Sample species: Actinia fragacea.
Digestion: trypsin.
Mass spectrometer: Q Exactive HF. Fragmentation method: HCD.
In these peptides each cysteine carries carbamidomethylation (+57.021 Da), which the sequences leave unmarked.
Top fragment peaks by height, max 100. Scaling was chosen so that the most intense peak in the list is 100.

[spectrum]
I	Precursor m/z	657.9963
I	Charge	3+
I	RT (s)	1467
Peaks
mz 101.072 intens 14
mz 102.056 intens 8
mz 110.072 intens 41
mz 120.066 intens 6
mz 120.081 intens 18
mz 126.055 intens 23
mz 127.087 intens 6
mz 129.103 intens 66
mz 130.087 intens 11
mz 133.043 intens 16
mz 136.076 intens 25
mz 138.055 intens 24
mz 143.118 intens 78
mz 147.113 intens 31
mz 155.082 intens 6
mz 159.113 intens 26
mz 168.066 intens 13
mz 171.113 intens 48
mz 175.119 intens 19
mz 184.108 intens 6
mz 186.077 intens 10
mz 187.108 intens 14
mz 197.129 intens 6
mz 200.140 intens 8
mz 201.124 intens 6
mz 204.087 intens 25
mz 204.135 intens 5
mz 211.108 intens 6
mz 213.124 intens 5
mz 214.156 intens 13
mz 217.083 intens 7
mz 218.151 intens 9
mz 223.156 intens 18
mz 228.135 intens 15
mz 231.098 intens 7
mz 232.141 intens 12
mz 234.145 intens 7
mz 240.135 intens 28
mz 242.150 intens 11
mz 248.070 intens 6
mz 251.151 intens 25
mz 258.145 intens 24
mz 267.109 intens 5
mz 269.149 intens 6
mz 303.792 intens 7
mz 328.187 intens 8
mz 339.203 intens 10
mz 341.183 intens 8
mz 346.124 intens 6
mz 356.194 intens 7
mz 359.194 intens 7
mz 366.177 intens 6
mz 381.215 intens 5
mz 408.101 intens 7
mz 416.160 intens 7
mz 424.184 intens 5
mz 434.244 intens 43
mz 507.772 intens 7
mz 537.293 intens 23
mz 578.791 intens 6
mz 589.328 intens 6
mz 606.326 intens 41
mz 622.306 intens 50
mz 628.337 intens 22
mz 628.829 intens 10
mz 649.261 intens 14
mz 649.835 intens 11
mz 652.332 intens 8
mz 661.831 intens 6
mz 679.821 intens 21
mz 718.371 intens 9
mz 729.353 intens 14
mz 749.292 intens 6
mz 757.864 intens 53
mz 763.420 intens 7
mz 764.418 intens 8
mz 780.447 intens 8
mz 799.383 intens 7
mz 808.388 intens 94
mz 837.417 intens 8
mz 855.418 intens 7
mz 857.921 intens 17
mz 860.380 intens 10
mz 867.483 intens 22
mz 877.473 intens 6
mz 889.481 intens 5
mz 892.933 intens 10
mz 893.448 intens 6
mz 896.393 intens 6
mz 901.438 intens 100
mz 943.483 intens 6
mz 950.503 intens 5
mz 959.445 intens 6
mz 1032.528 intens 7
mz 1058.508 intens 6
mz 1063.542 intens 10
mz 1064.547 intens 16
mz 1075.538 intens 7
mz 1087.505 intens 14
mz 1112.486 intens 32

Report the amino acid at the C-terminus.
R, arginine.

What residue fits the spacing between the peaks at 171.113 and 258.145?
Gap of 87.032 observed, consistent with residue mass 87.032 for serine (S).

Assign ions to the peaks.
143.118 [a2] | 159.113 [internal VS-CO] | 171.113 [b2] | 175.119 [y1] | 187.108 [internal VS] | 201.124 [internal VT] | 240.135 [b3-H2O] | 258.145 [b3] | 339.203 [b4-H2O] | 434.244 [y8++] | 578.791 [y11++] | 622.306 [y12++] | 679.821 [y13++] | 729.353 [y14++] | 757.864 [y15++] | 763.420 [y7-NH3] | 780.447 [y7] | 799.383 [y16-H2O++] | 808.388 [y16++] | 857.921 [y17++] | 867.483 [y8] | 892.933 [y18-NH3++] | 901.438 [y18++]

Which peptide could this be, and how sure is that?
#1 AVSVTGVDSSSDSPPSARPR	0.99